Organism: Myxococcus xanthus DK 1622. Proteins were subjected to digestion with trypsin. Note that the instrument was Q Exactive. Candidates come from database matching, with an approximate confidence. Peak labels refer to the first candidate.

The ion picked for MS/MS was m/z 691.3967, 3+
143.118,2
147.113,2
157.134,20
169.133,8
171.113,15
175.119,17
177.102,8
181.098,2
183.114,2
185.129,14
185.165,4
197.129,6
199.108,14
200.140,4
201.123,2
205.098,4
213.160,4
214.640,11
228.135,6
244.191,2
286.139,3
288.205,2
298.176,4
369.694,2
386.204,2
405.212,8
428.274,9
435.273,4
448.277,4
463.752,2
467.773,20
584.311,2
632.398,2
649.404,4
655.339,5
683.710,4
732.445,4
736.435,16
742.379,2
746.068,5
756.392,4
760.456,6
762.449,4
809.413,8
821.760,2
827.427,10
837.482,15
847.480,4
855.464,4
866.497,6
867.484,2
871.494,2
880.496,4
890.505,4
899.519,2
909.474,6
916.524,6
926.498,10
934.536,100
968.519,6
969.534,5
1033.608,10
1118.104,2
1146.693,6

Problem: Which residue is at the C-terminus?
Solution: R, that is, arginine.

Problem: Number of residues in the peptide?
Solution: The peptide has 20 residues.

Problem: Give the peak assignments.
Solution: 143.118 AV-CO internal | 157.134 a2 | 169.133 VP-CO internal | 171.113 AV internal | 175.119 y1 | 181.098 PT-H2O internal | 183.114 VT-H2O internal | 185.129 b2 | 185.165 VL-CO internal | 197.129 VP internal | 199.108 PT internal | 201.123 VT internal | 213.160 VL internal | 286.139 PTS internal | 288.205 y2 | 298.176 VPT internal | 386.204 ANVT internal | 435.273 y3 | 467.773 y8^2 | 649.404 y5 | 655.339 b7 | 736.435 y6 | 756.392 b8 | 809.413 b9-H2O | 827.427 b9 | 837.482 y7 | 909.474 b10-NH3 | 916.524 y8-H2O | 926.498 b10 | 934.536 y8 | 1033.608 y9 | 1146.693 y10

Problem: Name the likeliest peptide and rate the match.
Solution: ALADANVTAVLVPTSTLFLR (99%)

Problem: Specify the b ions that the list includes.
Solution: b2, b7, b8, b9 and b10.